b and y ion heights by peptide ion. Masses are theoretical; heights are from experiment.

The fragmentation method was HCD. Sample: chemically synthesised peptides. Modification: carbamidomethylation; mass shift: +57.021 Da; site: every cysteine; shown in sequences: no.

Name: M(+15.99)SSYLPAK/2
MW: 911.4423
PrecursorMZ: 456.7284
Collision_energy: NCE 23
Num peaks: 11
147.113 22 y1
218.150 8 y2
235.075 41 b2
315.203 100 y3
322.107 3 b3
428.287 21 y4
485.170 6 b4
591.350 24 y5
598.254 7 b5
678.382 56 y6
765.414 38 y7

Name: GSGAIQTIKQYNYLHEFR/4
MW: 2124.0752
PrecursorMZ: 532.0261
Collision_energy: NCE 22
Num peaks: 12
145.061 14 b2
202.082 1 b3
273.119 3 b4
504.265 1 y11+++
537.947 2 y12+++
580.634 8 y13+++
588.289 2 y4
618.328 24 y14+++
642.007 13 y15+++
661.015 100 y16+++
699.352 1 y10++
806.418 2 y12++

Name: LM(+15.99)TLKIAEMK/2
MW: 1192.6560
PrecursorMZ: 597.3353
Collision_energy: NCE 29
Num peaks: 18
147.113 58 y1
261.127 38 b2
278.153 92 y2
362.174 23 b3
407.196 4 y3
467.276 17 y8++
475.258 4 b4
478.233 19 y4
540.793 65 y9++
591.317 31 y5
716.438 6 b6
719.412 33 y6
787.475 6 b7
832.496 29 y7
916.517 38 b8
933.544 100 y8
1047.558 25 b9
1080.579 4 y9

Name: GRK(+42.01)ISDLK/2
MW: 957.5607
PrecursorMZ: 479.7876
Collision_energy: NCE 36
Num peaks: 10
147.113 30 y1
214.130 4 b2
260.197 26 y2
350.193 2 b6++
384.235 4 b3
462.256 2 y4
497.319 4 b4
584.352 3 b5
699.378 100 b6
812.462 6 b7

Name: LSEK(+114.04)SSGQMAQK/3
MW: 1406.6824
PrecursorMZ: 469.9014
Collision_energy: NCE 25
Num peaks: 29
147.113 15 y1
201.123 27 b2
239.128 3 y4++
275.171 7 y2
286.656 4 b4++
303.157 4 y5++
330.166 6 b3
331.668 6 y6++
346.208 25 y3
373.688 4 b6++
375.184 6 y7++
402.198 4 b7++
418.700 4 y8++
466.228 7 b8++
477.249 47 y4
531.748 2 b9++
539.769 35 y9++
567.266 8 b10++
572.304 5 b4
604.290 35 y10++
605.308 17 y5
647.806 100 y11++
659.336 7 b5
662.329 38 y6
746.368 6 b6
749.361 27 y7
803.389 5 b7
836.393 37 y8
931.448 6 b8

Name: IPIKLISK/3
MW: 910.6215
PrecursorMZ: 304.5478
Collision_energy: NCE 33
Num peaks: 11
147.113 57 y1
211.144 20 b2
234.145 100 y2
347.229 45 y3
351.250 3 y6++
383.265 45 b7++
399.776 7 y7++
452.323 18 b4
460.313 40 y4
588.408 43 y5
701.492 21 y6

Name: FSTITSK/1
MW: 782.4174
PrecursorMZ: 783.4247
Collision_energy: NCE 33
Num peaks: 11
147.113 20 y1
234.145 32 y2
235.108 10 b2
335.193 100 y3
336.155 26 b3
448.277 24 y4
449.239 7 b4
549.324 18 y5
550.287 11 b5
636.356 10 y6
637.319 2 b6

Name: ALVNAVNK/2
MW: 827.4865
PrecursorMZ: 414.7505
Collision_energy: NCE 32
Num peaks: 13
147.113 10 y1
185.128 66 b2
261.156 88 y2
284.197 3 b3
322.690 2 y6++
360.224 31 y3
379.232 2 y7++
398.240 6 b4
431.261 29 y4
469.277 2 b5
545.304 76 y5
644.373 100 y6
757.457 6 y7

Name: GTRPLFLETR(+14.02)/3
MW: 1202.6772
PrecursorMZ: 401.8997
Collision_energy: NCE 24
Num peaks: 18
158.092 2 b3++
159.076 1 b2
189.135 8 y1
263.161 3 b5++
266.658 13 y4++
290.182 43 y2
315.178 8 b3
336.695 13 b6++
340.192 2 y5++
393.237 8 b7++
412.230 1 b4
419.225 100 y3
523.311 9 y8++
525.314 62 b5
532.309 74 y4
672.383 80 b6
679.377 11 y5
785.467 6 b7

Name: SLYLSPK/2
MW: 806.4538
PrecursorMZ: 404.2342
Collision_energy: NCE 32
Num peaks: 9
147.113 15 y1
201.123 23 b2
244.166 100 y2
304.176 1 y5++
331.198 61 y3
364.187 6 b3
444.282 19 y4
607.345 75 y5
720.429 3 y6

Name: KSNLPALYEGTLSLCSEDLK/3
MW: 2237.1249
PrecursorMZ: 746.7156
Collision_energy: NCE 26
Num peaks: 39
147.113 8 y1
260.197 10 y2
362.721 1 b7++
375.224 9 y3
376.168 3 y6++
432.710 6 y7++
443.261 22 b4
444.253 8 b8++
476.226 4 y8++
504.266 5 y4
508.774 6 b9++
532.768 7 y9++
537.285 3 b10++
583.292 1 y10++
587.809 16 b11++
591.298 20 y5
611.351 12 b6
611.803 3 y11++
644.351 5 b12++
676.324 1 y12++
687.867 9 b13++
724.435 40 b7
751.329 60 y6
757.856 1 y13++
864.413 37 y7
887.499 22 b8
898.443 5 y16++
932.461 3 b17++
951.445 100 y8
1016.541 16 b9
1046.517 4 b19++
1064.529 22 y9
1073.563 11 b10
1165.577 6 y10
1174.610 19 b11
1222.598 13 y11
1287.694 5 b12
1351.641 5 y12
1374.726 3 b13